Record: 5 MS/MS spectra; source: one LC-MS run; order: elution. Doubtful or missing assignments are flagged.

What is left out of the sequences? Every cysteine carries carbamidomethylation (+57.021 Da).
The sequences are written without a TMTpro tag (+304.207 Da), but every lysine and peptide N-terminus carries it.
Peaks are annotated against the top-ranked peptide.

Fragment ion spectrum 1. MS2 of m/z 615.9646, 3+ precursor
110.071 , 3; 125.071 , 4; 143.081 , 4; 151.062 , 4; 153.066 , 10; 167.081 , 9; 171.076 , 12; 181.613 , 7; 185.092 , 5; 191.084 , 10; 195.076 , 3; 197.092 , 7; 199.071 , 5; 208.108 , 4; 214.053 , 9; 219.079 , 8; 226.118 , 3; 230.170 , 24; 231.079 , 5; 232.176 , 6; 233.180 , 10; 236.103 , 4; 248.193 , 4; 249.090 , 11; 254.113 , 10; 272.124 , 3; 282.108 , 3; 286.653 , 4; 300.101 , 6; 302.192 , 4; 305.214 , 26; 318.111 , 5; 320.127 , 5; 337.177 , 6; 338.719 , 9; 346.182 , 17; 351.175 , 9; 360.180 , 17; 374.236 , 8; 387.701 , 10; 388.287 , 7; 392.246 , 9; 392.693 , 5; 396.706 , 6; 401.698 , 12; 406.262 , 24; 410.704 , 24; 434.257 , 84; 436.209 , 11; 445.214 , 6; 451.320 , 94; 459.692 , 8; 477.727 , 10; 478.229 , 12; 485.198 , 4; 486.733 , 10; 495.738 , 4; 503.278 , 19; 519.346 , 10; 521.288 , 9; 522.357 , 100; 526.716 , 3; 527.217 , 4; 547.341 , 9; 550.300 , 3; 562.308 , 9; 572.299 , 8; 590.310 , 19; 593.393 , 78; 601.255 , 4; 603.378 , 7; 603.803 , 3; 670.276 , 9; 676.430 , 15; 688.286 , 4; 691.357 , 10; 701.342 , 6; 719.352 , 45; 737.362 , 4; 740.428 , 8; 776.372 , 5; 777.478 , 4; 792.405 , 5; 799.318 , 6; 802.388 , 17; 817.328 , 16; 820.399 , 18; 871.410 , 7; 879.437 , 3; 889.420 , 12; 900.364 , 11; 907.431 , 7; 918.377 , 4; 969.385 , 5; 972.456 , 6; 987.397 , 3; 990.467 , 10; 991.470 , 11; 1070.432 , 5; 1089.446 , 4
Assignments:
451.320	y(1)
522.357	y(2)
593.393	y(3)
740.428	y(4)
601.255	b(2)
688.286	b(3)
817.328	b(4)
918.377	b(5)
676.430	y(4)-CH4SO
777.478	y(5)-CH4SO
503.278	b(2)-H3PO4
590.310	b(3)-H3PO4
670.276	b(3)-H2O
719.352	b(4)-H3PO4
799.318	b(4)-H2O
820.399	b(5)-H3PO4
900.364	b(5)-H2O
907.431	b(6)-H3PO4
987.397	b(6)-H2O
320.127	int(TM[+15.9949]A)
305.214	cleaved tag
Best match: S[+79.9663]ESETSTM[+15.9949]AAK [50%]; alternatively SES[+79.9663]ETSTM[+15.9949]AAK [50%]
Same sequence; the site is what is uncertain.
Protein: Protein ARK2N (ARK2N, Q96B23)
Species: Homo sapiens
Precursor neutral mass: 1844.872 Da

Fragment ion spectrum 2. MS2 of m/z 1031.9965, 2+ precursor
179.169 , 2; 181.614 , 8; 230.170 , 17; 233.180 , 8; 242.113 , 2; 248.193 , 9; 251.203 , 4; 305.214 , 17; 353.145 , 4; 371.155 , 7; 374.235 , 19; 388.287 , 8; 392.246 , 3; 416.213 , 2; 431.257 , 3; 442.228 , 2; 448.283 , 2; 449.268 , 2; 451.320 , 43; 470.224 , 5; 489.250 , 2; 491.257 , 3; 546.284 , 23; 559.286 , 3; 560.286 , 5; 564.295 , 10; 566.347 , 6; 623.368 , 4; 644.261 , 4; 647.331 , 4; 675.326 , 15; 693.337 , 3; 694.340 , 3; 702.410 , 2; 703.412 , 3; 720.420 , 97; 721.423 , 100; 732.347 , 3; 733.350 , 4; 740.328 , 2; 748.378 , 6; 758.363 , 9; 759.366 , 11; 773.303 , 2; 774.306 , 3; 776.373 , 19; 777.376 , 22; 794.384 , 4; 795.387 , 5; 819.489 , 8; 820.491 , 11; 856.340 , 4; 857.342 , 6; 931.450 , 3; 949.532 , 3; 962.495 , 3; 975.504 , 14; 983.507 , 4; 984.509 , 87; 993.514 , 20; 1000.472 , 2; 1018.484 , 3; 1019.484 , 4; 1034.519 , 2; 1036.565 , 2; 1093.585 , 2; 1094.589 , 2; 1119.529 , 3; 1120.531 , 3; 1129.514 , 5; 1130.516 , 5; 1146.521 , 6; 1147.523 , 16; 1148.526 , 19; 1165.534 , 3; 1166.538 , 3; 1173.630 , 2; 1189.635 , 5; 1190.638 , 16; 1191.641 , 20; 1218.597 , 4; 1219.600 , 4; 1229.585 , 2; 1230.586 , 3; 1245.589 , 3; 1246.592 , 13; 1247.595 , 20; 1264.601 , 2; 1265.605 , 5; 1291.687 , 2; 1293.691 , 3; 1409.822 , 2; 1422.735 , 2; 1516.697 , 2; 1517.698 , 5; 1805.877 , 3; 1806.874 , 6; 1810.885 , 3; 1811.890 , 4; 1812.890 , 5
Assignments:
451.320	y(1)
566.347	y(2)
623.368	y(3)
720.420	y(4)
819.489	y(5)
1189.635	y(9)
644.261	b(3)
773.303	b(4)
702.410	y(4)-H2O
759.366	y(12)-NH3 2+
431.257	b(2)-H3PO4
546.284	b(3)-H3PO4
675.326	b(4)-H3PO4
776.373	b(5)-H3PO4
856.340	b(5)-H2O
1146.521	b(9)-H3PO4
1245.589	b(10)-H3PO4
242.113	int(PGS)
371.155	int(PGSE)
470.224	int(PGSEV)
305.214	cleaved tag
Best match: S[+79.9663]GDETPGSEVPGDK [95%]; alternatively SGDET[+79.9663]PGSEVPGDK [5%]
Same sequence; the site is what is uncertain.
Modifications: phosphorylation on S1
Chemical formula: C71[13C]14H138N17[15N]4O35P
Calculated monoisotopic mass: 2061.9753 Da
Protein: Heterogeneous nuclear ribonucleoprotein U-like protein 2 (HNRNPUL2, Q1KMD3)
Species: Homo sapiens
Precursor neutral mass: 2061.978 Da

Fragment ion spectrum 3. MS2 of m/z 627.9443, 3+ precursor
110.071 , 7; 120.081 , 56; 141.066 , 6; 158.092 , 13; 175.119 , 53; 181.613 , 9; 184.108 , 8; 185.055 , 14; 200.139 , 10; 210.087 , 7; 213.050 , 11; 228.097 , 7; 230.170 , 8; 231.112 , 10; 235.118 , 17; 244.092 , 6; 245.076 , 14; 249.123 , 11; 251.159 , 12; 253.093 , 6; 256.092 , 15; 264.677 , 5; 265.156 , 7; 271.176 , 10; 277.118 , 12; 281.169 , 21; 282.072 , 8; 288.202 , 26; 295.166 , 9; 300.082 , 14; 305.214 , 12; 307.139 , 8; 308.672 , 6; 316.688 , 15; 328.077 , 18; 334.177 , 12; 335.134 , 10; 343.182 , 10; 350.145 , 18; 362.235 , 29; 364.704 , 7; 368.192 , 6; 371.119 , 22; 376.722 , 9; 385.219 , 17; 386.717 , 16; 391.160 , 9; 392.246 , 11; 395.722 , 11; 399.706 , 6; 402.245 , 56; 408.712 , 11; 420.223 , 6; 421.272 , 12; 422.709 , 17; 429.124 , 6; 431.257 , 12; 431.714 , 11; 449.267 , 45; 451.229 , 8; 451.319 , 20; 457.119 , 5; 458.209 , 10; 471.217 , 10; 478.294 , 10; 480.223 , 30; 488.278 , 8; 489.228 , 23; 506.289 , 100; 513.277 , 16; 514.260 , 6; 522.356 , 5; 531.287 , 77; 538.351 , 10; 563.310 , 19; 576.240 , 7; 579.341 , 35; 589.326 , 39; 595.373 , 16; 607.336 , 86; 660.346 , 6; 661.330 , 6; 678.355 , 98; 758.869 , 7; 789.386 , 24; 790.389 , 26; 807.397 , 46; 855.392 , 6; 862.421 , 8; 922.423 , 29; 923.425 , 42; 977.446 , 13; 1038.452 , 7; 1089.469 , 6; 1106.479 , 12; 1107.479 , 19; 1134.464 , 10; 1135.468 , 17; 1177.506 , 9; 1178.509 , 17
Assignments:
175.119	y(1)
288.202	y(2)
402.245	y(3)
531.287	y(4)
678.355	y(5)
807.397	y(6)
922.423	y(7)
362.235	b(1)
449.267	b(2)
506.289	b(3)
607.336	b(4)
158.092	y(1)-NH3
271.176	y(2)-NH3
385.219	y(3)-NH3
513.277	y(4)-H2O
514.260	y(4)-NH3
660.346	y(5)-H2O
661.330	y(5)-NH3
789.386	y(6)-H2O
1177.506	y(10)-H3PO4
431.257	b(2)-H2O
488.278	b(3)-H2O
589.326	b(4)-H2O
862.421	b(7)-H3PO4
977.446	b(8)-H3PO4
421.272	a(2)
478.294	a(3)
579.341	a(4)
244.092	int(EN)
245.076	int(DE)
249.123	int(EF-CO)
277.118	int(EF)
391.160	int(FEN)
120.081	imm. F
305.214	cleaved tag
Best match: GSGTAS[+79.9663]DDEFENLR [98%]
Modifications: phosphorylation on S6
Chemical formula: C68[13C]7H118N19[15N]2O33P
Calculated monoisotopic mass: 1880.8114 Da
Protein: E3 ubiquitin-protein ligase HUWE1 (HUWE1, Q7Z6Z7)
Species: Homo sapiens
Precursor neutral mass: 1880.811 Da

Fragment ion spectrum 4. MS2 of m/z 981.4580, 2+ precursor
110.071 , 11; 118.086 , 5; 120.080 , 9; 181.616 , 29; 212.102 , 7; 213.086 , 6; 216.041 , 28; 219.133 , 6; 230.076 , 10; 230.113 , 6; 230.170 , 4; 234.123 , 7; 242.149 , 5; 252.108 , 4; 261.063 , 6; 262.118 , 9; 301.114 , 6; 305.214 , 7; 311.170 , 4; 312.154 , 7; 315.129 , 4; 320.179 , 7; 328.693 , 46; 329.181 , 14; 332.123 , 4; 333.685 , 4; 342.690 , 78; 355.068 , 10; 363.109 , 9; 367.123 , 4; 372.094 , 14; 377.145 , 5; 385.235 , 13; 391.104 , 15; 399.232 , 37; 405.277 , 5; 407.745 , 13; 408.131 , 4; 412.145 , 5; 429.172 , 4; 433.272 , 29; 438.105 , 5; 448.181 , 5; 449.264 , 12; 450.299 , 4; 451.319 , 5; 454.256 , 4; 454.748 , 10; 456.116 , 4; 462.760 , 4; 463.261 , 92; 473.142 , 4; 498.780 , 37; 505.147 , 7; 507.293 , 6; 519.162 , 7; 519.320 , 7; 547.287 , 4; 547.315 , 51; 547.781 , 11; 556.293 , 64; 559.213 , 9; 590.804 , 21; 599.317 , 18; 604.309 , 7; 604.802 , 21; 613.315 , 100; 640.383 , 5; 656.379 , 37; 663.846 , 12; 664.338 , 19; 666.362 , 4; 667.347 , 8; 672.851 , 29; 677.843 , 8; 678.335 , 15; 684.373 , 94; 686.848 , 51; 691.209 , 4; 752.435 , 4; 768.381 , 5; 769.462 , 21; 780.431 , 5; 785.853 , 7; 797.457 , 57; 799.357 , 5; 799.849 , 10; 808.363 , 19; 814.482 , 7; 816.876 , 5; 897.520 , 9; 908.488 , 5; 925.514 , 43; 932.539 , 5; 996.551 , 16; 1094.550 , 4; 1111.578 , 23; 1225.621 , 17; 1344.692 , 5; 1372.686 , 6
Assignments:
118.086	y(1)
219.133	y(2)
433.272	b(1)
547.315	b(2)
684.373	b(3)
797.457	b(4)
925.514	b(5)
996.551	b(6)
498.780	b(6) 2+
1111.578	b(7)
556.293	b(7) 2+
1225.621	b(8)
613.315	b(8) 2+
1372.686	b(9)
686.848	b(9) 2+
808.363	b(10) 2+
329.181	y(3)-H2O
666.362	b(3)-H2O
667.347	b(3)-NH3
780.431	b(4)-NH3
908.488	b(5)-NH3
1094.550	b(7)-NH3
547.287	b(7)-H2O 2+
547.781	b(7)-NH3 2+
604.309	b(8)-H2O 2+
604.802	b(8)-NH3 2+
677.843	b(9)-H2O 2+
678.335	b(9)-NH3 2+
799.357	b(10)-H2O 2+
799.849	b(10)-NH3 2+
405.277	a(1)
519.320	a(2)
656.379	a(3)
769.462	a(4)
897.520	a(5)
1344.692	a(9)
212.102	int(QT-H2O)
230.076	int(DN)
230.113	int(QT)
234.123	int(NF-CO)
242.149	int(LQ)
252.108	int(NH)
262.118	int(NF)
301.114	int(ADN)
315.129	int(QAD)
363.109	int(FY[+79.9663]-CO)
372.094	int(Y[+79.9663]Q)
377.145	int(DNF)
391.104	int(FY[+79.9663])
429.172	int(QADN)
448.181	int(ADNF)
473.142	int(Y[+79.9663]QT)
505.147	int(NFY[+79.9663])
519.162	int(FY[+79.9663]Q)
110.071	imm. H
120.080	imm. F
216.041	imm. Y(ph)
305.214	cleaved tag
Best match: QNHLQADNFY[+79.9663]QTV [95%]
Modifications: phosphorylation on Y10
Chemical formula: C77[13C]7H126N21[15N]2O29P
Calculated monoisotopic mass: 1960.9005 Da
Protein: Cysteine-rich motor neuron 1 protein (CRIM1, Q9NZV1)
Species: Homo sapiens
Precursor neutral mass: 1960.901 Da

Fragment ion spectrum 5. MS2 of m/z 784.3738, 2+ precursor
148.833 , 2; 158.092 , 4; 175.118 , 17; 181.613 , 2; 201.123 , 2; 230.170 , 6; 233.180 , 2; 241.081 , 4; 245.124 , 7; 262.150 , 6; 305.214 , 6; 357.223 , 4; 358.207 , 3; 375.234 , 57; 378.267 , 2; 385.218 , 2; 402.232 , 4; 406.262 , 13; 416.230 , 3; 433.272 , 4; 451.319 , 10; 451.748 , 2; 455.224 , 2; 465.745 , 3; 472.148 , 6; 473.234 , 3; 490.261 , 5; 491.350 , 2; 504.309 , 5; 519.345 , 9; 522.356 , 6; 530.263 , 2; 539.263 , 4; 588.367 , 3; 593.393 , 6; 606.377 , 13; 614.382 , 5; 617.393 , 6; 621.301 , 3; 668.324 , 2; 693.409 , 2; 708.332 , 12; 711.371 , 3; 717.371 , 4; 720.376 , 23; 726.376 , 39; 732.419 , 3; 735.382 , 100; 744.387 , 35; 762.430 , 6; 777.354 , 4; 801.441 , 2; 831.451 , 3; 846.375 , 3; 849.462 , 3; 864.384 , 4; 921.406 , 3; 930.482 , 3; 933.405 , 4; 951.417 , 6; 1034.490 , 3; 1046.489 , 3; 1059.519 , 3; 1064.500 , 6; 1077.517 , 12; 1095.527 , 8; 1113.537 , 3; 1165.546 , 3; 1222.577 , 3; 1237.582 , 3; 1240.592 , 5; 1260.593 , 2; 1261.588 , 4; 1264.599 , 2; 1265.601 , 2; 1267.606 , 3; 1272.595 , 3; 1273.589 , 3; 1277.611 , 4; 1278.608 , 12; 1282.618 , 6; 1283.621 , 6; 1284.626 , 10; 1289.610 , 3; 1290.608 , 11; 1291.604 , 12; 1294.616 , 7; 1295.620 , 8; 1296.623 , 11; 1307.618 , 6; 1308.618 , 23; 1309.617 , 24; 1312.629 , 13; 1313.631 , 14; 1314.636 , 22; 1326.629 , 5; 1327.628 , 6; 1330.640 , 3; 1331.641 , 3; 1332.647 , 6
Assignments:
175.118	y(1)
262.150	y(2)
375.234	y(3)
490.261	y(4)
621.301	y(5)
708.332	y(6)
406.262	b(1)
519.345	b(2)
606.377	b(3)
693.409	b(4)
158.092	y(1)-NH3
245.124	y(2)-NH3
357.223	y(3)-H2O
358.207	y(3)-NH3
473.234	y(4)-NH3
777.354	y(7)-H3PO4
864.384	y(8)-H3PO4
951.417	y(9)-H3PO4
1064.500	y(10)-H3PO4
588.367	b(3)-H2O
762.430	b(5)-H3PO4
849.462	b(6)-H3PO4
1095.527	b(8)-H3PO4
378.267	a(1)
491.350	a(2)
735.382	precursor-H3PO4 2+
305.214	cleaved tag
Best match: TLSSS[+79.9663]SMDLSR [98%]
Modifications: phosphorylation on S5
Chemical formula: C54[13C]7H108N15[15N]2O26PS
Calculated monoisotopic mass: 1566.7285 Da
Protein: Kinesin light chain 2 (KLC2, Q9H0B6)
Species: Homo sapiens
Precursor neutral mass: 1566.733 Da

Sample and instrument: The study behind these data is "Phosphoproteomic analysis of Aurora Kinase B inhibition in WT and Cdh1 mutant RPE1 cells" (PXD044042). The origin of the sample is Homo sapiens. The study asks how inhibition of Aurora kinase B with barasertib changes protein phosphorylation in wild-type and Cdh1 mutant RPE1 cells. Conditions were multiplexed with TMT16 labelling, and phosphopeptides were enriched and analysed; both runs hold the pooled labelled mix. Urea lysis, reduction/alkylation, LysC/trypsin digestion, TMT16 labelling, pooling, Fe-NTA phosphopeptide enrichment, StageTip desalting; hrMS2 on Orbitrap Eclipse (flow-through fractionated by basic reverse phase for RTS-SPS-MS3). Peptides were generated by digestion with trypsin. For these measurements the instrument was Orbitrap Eclipse and fragmentation was done by HCD.